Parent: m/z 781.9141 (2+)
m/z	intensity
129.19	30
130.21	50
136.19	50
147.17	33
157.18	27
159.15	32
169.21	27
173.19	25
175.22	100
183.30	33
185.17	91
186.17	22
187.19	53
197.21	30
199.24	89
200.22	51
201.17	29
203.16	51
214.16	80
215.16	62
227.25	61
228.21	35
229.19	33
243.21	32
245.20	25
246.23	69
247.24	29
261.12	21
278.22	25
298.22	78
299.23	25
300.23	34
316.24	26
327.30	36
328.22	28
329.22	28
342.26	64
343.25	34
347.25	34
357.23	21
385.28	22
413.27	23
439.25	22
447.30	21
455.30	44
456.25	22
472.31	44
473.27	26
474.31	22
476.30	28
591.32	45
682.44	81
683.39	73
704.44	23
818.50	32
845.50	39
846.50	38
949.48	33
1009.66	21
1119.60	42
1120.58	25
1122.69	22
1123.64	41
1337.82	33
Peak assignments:
mz,ion
175.22,y1 +R
246.23,y2 +A
472.31,y4 +PE
682.44,y6 +PI
845.50,y7 +Y
1122.69,y9 +NY
227.25,b2 +II
342.26,b3 +D
157.18,y1-H2O
357.23,y3-H2O
199.24,a2
413.27,a4
136.19,Y immonium
Proposed peptides:
#1 IIDVNYYPIPEAR	very high, 99%
Elemental formula: C73H111N17O21
Theoretical neutral mass: 1561.8140 Da
Mass error: -0.3 ppm
Intensity explained: 27%
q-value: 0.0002
Protein match: Ribonucleoside-diphosphate reductase (LOC725673, A0A7M7MKN8)
Precursor neutral mass: 1561.814 Da
Order taken from the database: N5-Y6, P8-I9, P10-E11

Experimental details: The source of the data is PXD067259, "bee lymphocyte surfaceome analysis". Sample organism: Apis mellifera. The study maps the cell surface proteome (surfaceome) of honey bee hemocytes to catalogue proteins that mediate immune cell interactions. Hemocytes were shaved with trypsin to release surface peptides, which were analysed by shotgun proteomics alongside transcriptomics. Enzyme used for proteolysis: trypsin. The mass spectrometer used was Orbitrap Exploris 240, with HCD as the fragmentation method. Fragment m/z values are accurate only to about 0.5.